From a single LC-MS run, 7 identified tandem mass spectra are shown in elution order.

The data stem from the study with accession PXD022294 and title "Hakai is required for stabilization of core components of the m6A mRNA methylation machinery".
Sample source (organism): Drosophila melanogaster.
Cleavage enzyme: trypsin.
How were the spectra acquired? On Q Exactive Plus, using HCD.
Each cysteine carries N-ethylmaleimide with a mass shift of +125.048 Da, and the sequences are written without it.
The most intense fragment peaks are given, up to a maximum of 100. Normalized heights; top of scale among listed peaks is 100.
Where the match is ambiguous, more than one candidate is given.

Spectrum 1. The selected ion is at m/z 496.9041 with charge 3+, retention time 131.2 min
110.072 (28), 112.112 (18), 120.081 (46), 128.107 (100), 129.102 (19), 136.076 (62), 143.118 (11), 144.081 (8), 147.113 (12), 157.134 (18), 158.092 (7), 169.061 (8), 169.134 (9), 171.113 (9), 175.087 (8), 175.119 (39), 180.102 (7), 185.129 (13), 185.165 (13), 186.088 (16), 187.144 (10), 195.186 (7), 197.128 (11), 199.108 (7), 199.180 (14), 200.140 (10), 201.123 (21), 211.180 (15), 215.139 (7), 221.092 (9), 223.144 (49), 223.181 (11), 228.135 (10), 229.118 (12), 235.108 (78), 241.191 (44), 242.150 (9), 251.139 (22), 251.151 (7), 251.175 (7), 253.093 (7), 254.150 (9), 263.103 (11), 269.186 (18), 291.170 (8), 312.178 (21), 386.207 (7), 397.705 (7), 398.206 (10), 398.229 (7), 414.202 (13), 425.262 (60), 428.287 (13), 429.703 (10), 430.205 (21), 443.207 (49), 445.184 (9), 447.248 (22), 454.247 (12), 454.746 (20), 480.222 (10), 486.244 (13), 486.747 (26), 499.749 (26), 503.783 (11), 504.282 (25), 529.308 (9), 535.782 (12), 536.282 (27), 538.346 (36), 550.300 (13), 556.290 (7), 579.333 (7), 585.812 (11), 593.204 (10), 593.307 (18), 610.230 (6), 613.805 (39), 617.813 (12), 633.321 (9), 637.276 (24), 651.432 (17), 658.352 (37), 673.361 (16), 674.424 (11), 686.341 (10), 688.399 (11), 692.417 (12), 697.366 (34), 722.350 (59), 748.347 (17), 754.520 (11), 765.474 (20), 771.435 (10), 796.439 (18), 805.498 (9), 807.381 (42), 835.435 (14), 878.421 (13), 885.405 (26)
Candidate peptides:
  DFDIIHDEEISR: near certain
Theoretical neutral mass: 1487.6892 Da | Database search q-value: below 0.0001 | Species: Drosophila melanogaster | Stretches of unproven order: D1-F2, E9-S11
Ions assigned: 110.072 imm H, 120.081 imm F, 158.092 y1-NH3, 175.119 y1, 235.108 a2, 263.103 b2, 443.207 y7 2+, 499.749 y8 2+, 504.282 y4, 556.290 y9 2+, 613.805 y10 2+, 633.321 y5, 748.347 y6, 885.405 y7

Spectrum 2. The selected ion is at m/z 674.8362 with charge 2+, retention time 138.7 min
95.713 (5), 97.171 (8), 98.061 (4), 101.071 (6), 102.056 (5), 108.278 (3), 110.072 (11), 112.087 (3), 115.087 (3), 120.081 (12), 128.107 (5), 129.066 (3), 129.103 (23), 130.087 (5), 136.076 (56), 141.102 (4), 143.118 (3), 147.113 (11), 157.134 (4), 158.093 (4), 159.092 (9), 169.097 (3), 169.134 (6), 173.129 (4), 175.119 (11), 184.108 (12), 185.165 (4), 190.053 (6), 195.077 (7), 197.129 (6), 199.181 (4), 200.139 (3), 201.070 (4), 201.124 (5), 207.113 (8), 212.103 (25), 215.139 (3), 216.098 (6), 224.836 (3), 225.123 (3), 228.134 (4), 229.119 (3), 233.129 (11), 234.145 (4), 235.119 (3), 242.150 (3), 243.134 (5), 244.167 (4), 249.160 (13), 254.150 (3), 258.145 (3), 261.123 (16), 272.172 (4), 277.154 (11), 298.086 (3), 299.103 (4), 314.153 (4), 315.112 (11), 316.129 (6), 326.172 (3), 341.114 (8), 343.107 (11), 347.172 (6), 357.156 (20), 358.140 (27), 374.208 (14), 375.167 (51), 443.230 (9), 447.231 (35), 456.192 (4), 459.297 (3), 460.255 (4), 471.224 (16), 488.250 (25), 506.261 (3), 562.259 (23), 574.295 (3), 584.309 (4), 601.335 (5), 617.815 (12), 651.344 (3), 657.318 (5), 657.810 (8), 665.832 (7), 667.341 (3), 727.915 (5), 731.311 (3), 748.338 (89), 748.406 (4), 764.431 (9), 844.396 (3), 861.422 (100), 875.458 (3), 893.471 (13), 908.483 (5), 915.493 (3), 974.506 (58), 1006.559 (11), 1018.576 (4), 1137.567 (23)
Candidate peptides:
  NPYLIWDNGTR: near certain
Theoretical neutral mass: 1347.6571 Da | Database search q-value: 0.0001 | Stretches of unproven order: N8-T10
Ions assigned: 112.087 imm R-NH3, 136.076 imm Y, 158.093 y1-NH3, 159.092 imm W, 175.119 y1, 184.108 a2, 195.077 b2-NH3, 212.103 b2, 233.129 int PY-CO, 249.160 int YL-CO, 261.123 int PY, 277.154 int YL, 347.172 a3, 357.156 b3-H2O, 358.140 b3-NH3, 374.208 int PYL, 375.167 b3, 447.231 y4, 460.255 a4, 471.224 b4-NH3, 488.250 b4, 562.259 y5, 584.309 b5-NH3, 601.335 b5, 617.815 y10 2+, 665.832 precursor-H2O 2+, 731.311 y6-NH3, 748.338 y6, 844.396 y7-NH3, 861.422 y7, 974.506 y8, 1137.567 y9

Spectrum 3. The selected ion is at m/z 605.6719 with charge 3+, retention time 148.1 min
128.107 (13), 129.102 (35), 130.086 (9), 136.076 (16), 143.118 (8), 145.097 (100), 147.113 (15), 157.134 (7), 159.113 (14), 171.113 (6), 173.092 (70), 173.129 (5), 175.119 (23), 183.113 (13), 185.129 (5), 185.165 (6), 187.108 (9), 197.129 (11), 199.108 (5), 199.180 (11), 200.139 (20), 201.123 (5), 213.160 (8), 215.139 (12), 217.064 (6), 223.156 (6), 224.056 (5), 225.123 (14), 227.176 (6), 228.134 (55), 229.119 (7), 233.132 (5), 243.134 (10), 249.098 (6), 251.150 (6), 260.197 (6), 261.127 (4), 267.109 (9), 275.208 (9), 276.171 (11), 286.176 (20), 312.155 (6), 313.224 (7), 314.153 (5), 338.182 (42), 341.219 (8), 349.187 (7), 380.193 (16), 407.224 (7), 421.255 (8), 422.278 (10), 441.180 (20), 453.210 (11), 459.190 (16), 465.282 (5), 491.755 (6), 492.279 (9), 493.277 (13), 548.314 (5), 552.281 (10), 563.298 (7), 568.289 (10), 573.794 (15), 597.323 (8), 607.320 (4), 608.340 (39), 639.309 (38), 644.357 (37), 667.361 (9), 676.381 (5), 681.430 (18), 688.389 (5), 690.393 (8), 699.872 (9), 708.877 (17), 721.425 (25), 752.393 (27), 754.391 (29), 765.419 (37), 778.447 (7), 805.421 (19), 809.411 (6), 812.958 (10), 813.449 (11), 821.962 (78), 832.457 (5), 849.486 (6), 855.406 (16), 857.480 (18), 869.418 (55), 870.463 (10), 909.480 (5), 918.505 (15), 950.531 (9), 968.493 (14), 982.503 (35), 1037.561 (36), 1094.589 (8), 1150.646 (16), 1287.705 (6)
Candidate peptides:
  TALLEHISTQLGEFKK: near certain
Theoretical neutral mass: 1813.9938 Da | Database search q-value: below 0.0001 | Species: Drosophila melanogaster | Stretches of unproven order: G12-E13
Ions assigned: 129.102 y1-H2O, 130.086 y1-NH3, 145.097 a2, 147.113 y1, 173.092 b2, 275.208 y2, 286.176 b3, 338.182 int HIS, 380.193 int LEH, 422.278 y3, 493.277 int LLEH, 548.314 y14 3+, 608.340 y5, 644.357 y11 2+, 699.872 y12-H2O 2+, 708.877 y12 2+, 721.425 y6, 765.419 y13 2+, 778.447 b7, 812.958 y14-H2O 2+, 813.449 y14-NH3 2+, 821.962 y14 2+, 832.457 y7-NH3, 849.486 y7, 857.480 y15 2+, 950.531 y8, 1037.561 y9, 1094.589 b10, 1150.646 y10, 1287.705 y11
Likely co-fragmented peptide: AGVLDSVM[Oxidation]FVR (2+, m/z 605.32): 175.119 y1, 228.134 b3, 341.219 b4, 421.255 y3, 568.289 y4, 667.361 y5, 754.391 y6, 869.418 y7, 982.503 y8

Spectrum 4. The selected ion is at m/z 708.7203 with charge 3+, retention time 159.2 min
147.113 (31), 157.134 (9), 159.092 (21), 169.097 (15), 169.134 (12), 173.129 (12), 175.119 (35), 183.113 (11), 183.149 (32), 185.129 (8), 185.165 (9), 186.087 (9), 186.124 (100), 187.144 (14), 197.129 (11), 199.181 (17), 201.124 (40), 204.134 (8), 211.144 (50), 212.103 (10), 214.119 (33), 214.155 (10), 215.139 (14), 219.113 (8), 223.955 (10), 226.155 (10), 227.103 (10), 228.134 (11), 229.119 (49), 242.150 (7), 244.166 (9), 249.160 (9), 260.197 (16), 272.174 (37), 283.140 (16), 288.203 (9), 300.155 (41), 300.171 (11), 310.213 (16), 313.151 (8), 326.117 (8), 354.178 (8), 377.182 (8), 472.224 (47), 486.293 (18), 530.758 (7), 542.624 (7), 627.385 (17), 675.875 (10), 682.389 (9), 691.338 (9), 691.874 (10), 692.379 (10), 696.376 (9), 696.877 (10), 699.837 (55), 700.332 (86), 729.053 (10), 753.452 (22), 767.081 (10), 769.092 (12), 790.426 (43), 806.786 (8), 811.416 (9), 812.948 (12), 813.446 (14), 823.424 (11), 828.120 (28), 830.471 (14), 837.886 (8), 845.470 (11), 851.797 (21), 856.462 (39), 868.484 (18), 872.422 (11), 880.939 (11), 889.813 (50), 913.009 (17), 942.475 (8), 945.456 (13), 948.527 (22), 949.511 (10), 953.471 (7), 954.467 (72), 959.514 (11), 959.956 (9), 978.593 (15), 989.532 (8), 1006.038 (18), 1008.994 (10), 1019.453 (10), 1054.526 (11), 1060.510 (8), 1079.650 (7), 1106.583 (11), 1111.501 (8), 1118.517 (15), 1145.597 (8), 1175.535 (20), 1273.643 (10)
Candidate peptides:
  LDALSNFHFTPKPVAPEIK: near certain
Theoretical neutral mass: 2123.1415 Da | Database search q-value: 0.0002 | Species: Drosophila melanogaster | Stretches of unproven order: N6-F7, H8-F9, P11-K12, P13-A15, P16-E17
Ions assigned: 147.113 y1, 201.124 a2, 229.119 b2, 260.197 y2, 300.155 b3, 486.293 y4, 682.389 y12 2+, 753.452 y7, 811.416 b15-NH3 2+, 812.948 y14 2+, 813.446 y14 2+ 13C, 856.462 y15 2+, 913.009 y16 2+, 948.527 y17 2+, 978.593 y9, 989.532 b18 2+, 1006.038 y18 2+, 1079.650 y10

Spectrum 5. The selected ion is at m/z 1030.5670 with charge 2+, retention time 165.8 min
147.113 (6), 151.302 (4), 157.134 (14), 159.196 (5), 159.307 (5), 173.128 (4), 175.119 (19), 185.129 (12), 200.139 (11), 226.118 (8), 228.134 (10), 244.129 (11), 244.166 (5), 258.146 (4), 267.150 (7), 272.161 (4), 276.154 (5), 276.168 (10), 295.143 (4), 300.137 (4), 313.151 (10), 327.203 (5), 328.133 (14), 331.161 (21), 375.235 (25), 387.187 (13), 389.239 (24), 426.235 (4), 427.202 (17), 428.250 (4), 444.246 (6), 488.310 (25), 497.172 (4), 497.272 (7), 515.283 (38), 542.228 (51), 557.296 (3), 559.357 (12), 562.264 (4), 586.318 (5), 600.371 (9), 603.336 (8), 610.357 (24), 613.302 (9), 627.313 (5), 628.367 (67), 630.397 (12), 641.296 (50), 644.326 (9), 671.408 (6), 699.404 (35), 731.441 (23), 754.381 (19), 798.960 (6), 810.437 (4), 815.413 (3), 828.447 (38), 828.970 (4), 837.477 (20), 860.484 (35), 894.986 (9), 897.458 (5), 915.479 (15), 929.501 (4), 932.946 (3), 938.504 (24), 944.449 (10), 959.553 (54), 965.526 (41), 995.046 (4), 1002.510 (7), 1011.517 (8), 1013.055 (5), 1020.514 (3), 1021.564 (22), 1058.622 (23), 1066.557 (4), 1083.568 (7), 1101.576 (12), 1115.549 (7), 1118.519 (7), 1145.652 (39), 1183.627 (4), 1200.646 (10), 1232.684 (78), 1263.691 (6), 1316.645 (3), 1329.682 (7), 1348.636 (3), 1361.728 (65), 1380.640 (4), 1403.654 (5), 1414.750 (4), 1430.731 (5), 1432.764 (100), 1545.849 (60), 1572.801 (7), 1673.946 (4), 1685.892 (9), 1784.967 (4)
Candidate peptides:
  AISDKLAESSVVETAAIVTR: near certain
Theoretical neutral mass: 2059.1161 Da | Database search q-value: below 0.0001 | Species: Drosophila melanogaster | Stretches of unproven order: none
Ions assigned: 157.134 a2, 175.119 y1, 185.129 b2, 244.129 int DK, 244.166 a3, 272.161 b3, 276.168 y2, 313.151 int SDK-H2O, 331.161 int SDK, 375.235 y3, 387.187 b4, 428.250 int DKLA, 444.246 int ISDK, 497.272 b5-H2O, 515.283 b5, 559.357 y5, 600.371 a6, 610.357 b6-H2O, 628.367 b6, 630.397 y6, 671.408 a7, 699.404 b7, 731.441 y7, 810.437 b8-H2O, 828.447 b8, 828.970 y16-NH3 2+, 837.477 y16 2+, 860.484 y8, 894.986 y17 2+, 915.479 b9, 929.501 y18-H2O 2+, 938.504 y18 2+, 959.553 y9, 995.046 y19 2+, 1002.510 b10, 1021.564 precursor-H2O 2+, 1058.622 y10, 1083.568 b11-H2O, 1101.576 b11, 1145.652 y11, 1183.627 b12-NH3, 1200.646 b12, 1232.684 y12, 1329.682 b13, 1361.728 y13, 1414.750 y14-H2O, 1430.731 b14, 1432.764 y14, 1545.849 y15, 1572.801 b16, 1673.946 y16, 1685.892 b17, 1784.967 b18

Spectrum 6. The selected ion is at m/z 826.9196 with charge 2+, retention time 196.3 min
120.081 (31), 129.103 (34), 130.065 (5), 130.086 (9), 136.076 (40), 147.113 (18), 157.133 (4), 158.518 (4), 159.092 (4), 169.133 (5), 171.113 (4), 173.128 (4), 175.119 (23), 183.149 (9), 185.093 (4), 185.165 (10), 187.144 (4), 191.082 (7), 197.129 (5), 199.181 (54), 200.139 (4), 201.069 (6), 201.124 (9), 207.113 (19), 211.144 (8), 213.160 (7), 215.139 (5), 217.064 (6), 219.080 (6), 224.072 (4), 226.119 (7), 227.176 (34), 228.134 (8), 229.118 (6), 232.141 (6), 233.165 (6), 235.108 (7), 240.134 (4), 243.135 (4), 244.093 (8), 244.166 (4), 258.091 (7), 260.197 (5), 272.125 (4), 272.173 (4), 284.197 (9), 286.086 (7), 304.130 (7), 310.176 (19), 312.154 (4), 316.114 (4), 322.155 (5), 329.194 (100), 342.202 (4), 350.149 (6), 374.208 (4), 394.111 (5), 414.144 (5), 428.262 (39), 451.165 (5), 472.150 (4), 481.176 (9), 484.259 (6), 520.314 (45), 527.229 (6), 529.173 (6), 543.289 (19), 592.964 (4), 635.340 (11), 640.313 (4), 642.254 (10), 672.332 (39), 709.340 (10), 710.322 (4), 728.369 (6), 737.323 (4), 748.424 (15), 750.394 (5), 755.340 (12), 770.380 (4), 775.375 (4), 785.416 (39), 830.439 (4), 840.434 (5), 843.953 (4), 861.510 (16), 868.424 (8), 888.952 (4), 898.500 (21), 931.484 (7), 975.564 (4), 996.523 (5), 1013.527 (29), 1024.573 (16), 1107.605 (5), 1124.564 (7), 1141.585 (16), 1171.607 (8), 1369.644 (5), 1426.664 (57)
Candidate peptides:
  LLGCQDLLEDVPGR: near certain
Theoretical neutral mass: 1651.8240 Da | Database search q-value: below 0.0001 | Species: Drosophila melanogaster | Stretches of unproven order: none
Ions assigned: 169.133 int VP-CO, 171.113 int LG, 175.119 y1, 197.129 int VP, 199.181 a2, 201.124 int DL-CO, 215.139 int LE-CO, 227.176 b2, 229.118 int DL, 232.141 y2, 243.135 int LE, 244.093 int QD, 258.091 int GC-CO, 284.197 b3, 286.086 int GC, 312.154 int DVP, 329.194 y3, 342.202 int DLL, 414.144 int GCQ, 428.262 y4, 472.150 int CQD, 527.229 int LGCQ, 529.173 int GCQD, 543.289 y5, 640.313 b5, 672.332 y6, 737.323 b6-H2O, 755.340 b6, 770.380 y13 2+, 785.416 y7, 840.434 a7, 868.424 b7, 898.500 y8, 1013.527 y9, 1124.564 y10-NH3, 1141.585 y10, 1369.644 y11, 1426.664 y12

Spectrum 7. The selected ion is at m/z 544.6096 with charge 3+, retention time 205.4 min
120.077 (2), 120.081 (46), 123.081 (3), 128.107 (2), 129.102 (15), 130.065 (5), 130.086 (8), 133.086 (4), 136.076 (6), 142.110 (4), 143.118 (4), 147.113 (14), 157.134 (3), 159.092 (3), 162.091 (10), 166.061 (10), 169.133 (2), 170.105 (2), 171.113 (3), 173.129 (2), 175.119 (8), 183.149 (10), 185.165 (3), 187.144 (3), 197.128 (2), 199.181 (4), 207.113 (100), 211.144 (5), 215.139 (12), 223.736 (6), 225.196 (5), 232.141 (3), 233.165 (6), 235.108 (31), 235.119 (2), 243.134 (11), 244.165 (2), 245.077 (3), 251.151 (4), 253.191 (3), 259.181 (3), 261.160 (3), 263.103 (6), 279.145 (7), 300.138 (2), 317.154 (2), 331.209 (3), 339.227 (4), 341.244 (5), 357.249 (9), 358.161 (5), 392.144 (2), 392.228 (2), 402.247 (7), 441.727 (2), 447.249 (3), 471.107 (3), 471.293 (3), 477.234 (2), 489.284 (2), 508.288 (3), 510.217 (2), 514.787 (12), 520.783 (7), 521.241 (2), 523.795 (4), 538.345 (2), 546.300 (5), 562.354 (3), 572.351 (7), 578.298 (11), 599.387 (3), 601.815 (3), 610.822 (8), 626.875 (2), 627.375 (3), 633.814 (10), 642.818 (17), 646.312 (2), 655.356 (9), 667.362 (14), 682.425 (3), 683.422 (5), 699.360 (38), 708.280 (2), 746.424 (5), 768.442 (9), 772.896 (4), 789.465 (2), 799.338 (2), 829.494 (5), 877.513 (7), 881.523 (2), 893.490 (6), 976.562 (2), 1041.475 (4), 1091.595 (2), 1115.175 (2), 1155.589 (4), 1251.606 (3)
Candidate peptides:
  SFLEDFFM[Oxidation]KNPLK: near certain
Theoretical neutral mass: 1630.8065 Da | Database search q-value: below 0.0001 | Species: Drosophila melanogaster | Stretches of unproven order: P11-L12
Ions assigned: 120.081 imm F, 129.102 y1-H2O, 130.086 y1-NH3, 147.113 y1, 183.149 int PL-CO, 207.113 a2, 211.144 int PL, 215.139 int LE-CO, 233.165 int FL-CO, 235.108 b2, 243.134 int LE, 245.077 int ED, 261.160 int FL, 263.103 int DF, 357.249 y3, 358.161 int LED, 392.144 int EDF, 447.249 y7 2+, 471.293 y4, 477.234 b4, 520.783 y8 2+, 546.300 y9-CH4SO 2+, 578.298 y9 2+, 599.387 y5, 610.822 y10-CH4SO 2+, 633.814 y10-H2O 2+, 642.818 y10 2+, 667.362 y11-CH4SO 2+, 682.425 y6-CH4SO, 699.360 y11 2+, 746.424 y6, 772.896 y12 2+, 829.494 y7-CH4SO, 893.490 y7, 976.562 y8-CH4SO, 1091.595 y9-CH4SO, 1155.589 y9